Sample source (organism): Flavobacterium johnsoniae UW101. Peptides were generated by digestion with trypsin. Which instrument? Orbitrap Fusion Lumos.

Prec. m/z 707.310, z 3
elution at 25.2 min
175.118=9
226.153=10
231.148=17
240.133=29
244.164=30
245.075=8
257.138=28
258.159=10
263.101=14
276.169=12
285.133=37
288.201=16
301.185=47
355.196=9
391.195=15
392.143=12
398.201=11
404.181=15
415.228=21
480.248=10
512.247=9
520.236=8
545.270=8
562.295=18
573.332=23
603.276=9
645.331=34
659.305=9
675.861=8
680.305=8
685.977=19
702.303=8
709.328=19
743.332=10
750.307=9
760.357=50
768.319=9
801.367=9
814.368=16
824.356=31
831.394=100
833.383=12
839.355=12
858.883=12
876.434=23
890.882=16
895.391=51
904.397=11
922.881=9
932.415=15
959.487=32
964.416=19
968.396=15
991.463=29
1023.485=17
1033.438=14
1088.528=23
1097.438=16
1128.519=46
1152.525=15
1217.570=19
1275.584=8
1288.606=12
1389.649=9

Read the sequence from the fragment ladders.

For the precursor at m/z 707.310 in charge state 3+, the neutral mass is 2118.908 Da.

y series, read from the C-terminus, starting from water plus a proton (19.018):
y2 244.164: +225.146 = a gap that fits K + P (order open)
y3 301.185: +57.021 = G
y4 415.228: +114.043 = N
y5 562.295: +147.067 = F
y6 709.328: +147.033 = M(+15.99)
y7 824.356: +115.028 = D
y8 895.391: +71.035 = A
y9 1023.485: +128.094 = K
y10 1152.525: +129.040 = E
The last y ion falls 967.39 short of MH+, which corresponds to a gap (residues unknown)

b ions in order from the N-terminus, measured from a proton (1.007):
b2 276.169: +275.162 = a gap that fits F + K (order open)
b3 391.195: +115.026 = D
b4 520.236: +129.041 = E
b6 768.319: +248.083 = a gap that fits M(+15.99) + T (order open)
b7 839.355: +71.036 = A
b8 968.396: +129.041 = E
b9 1097.438: +129.042 = E

Combined: [gap 275.162]DE[gap 248.083]AEEKADM[Oxidation]FNG[gap 225.146]. These steps give only the mass of each gap.

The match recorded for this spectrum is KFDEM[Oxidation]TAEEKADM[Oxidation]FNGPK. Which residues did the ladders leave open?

275.162: KF, 275.163 by calculation
248.083: M[Oxidation]T, 248.083 by calculation
225.146: PK, 225.148 by calculation
Whole peptide: calculated 2118.924 Da, measured 2118.908.

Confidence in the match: 99%
What each peak is: y2-H2O 226.15, y2 244.16, b2-H2O 258.16, b2 276.17, y3 301.19, b3 391.20, internal-FDE 392.14, y4-NH3 398.20, y4 415.23, y9-CH4SO^2 480.25, y9^2 512.25, b4 520.24, y5-NH3 545.27, y5 562.30, b5-CH4SO 603.28, y6-CH4SO 645.33, prec-CH4SO^3 685.98, y6 709.33, b6-H2O 750.31, y7-CH4SO 760.36, b6 768.32, y7 824.36, y8-CH4SO 831.39, b7 839.36, y16-CH4SO^2 890.88, y8 895.39, b8-CH4SO 904.40, y16^2 922.88, y9-CH4SO 959.49, b8 968.40, y9 1023.49, b9-CH4SO 1033.44, y10-CH4SO 1088.53, b9 1097.44, y10 1152.53, y11-CH4SO 1217.57, y12-CH4SO 1288.61, y13-CH4SO 1389.65